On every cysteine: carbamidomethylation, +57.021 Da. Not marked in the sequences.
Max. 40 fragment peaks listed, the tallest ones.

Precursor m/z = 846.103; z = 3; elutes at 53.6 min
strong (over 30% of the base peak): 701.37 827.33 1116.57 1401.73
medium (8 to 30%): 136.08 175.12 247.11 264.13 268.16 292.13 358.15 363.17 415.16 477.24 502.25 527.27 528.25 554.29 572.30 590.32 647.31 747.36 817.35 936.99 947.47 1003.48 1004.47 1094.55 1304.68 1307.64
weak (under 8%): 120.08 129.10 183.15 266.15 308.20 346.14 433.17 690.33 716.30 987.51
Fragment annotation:
175.12 y1+
527.27 y4+
264.13 y4++
690.33 y5+
747.36 y6+
947.47 y8+
1094.55 y9+
1304.68 y11+
1401.73 y12+
701.37 y12++
292.13 b2+
363.17 b3+
346.14 b3-NH3+
433.17 b4-NH3+
647.31 b6-NH3+
1003.48 b10-H2O+
1004.47 b10-NH3+
1116.57 b11-H2O+
308.20 LPP internal
358.15 GYH internal
120.08 Imm-F
136.08 Imm-Y
Match: QYASLTGTQALPPLFSLGYHQSR isolated at M+1 55%; else QYASLTGTQ[Deamidated]ALPPLFSLGYHQSR 35%
The extra dalton could be deamidation or an isotope peak.
Protein: Neutral alpha-glucosidase AB (GANAB, Q14697)
Protein's organism: Homo sapiens

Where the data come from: organism=Homo sapiens. The proteins had been digested by trypsin. The experiment used HCD for fragmentation.